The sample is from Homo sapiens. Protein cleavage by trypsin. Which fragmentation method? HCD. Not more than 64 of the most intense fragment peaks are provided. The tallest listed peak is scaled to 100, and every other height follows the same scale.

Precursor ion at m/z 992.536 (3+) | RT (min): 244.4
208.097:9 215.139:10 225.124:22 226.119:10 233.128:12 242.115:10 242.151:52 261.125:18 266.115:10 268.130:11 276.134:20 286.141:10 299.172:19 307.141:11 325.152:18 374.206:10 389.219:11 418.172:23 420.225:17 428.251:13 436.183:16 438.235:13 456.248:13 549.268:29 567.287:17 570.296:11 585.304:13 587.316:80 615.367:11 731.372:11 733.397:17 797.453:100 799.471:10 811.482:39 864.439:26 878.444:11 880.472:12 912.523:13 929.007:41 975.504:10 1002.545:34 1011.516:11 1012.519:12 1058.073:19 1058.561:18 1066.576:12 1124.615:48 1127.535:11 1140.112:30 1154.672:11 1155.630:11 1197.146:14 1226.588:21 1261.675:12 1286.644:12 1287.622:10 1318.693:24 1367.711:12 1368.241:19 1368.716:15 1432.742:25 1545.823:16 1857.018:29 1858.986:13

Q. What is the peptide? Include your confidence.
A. LQGPSTLFQFPTLLNGHMPVPIPSLDR
Chance of being right: 99%

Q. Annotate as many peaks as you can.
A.
587.316 y5
797.453 y7
1124.615 y10
1261.675 y11
1318.693 y12
1432.742 y13
1545.823 y14
880.472 y16^2
1857.018 y17
929.007 y17^2
1002.545 y18^2
1066.576 y19^2
1140.112 y20^2
1367.711 y25^2
242.151 b2
299.172 b3
570.296 y5-NH3
225.124 b2-NH3
215.139 int. TL
242.115 int. GPS
268.130 int. PST-H2O
276.134 int. FQ
286.141 int. PST
389.219 int. LFQ

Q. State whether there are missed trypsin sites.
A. No, none.

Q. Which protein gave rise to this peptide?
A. ETS domain-containing protein Elk-3 (ELK3, P41970), residues 367 to 393.

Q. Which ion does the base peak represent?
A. mz=797.453; ion=y7; description=the last 7 residues (PIPSLDR), charge 1+